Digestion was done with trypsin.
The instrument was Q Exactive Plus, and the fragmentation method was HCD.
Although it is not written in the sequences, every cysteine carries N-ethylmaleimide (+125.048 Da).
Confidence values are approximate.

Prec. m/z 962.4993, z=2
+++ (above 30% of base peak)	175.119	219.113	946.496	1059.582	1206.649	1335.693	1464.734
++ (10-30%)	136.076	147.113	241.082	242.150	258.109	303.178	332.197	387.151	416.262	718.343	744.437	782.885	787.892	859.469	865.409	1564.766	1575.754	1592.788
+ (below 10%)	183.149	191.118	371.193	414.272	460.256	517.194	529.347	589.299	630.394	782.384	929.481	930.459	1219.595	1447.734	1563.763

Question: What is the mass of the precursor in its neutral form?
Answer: 1922.984 Da, from (m/z − 1.00728) × 2.

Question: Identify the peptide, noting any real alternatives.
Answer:
* FAIQEEFLSDNTLLQR [90%]

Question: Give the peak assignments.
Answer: {"175.119": "y1", "191.118": "a2", "219.113": "b2", "242.150": "internal-IQ", "258.109": "internal-QE", "303.178": "y2", "332.197": "b3", "371.193": "internal-IQE", "387.151": "internal-QEE", "416.262": "y3", "460.256": "b4", "529.347": "y4", "589.299": "b5", "630.394": "y5", "718.343": "b6", "744.437": "y6", "787.892": "y13-H2O 2+", "859.469": "y7", "865.409": "b7", "946.496": "y8", "1059.582": "y9", "1206.649": "y10", "1335.693": "y11", "1464.734": "y12", "1575.754": "y13-NH3", "1592.788": "y13"}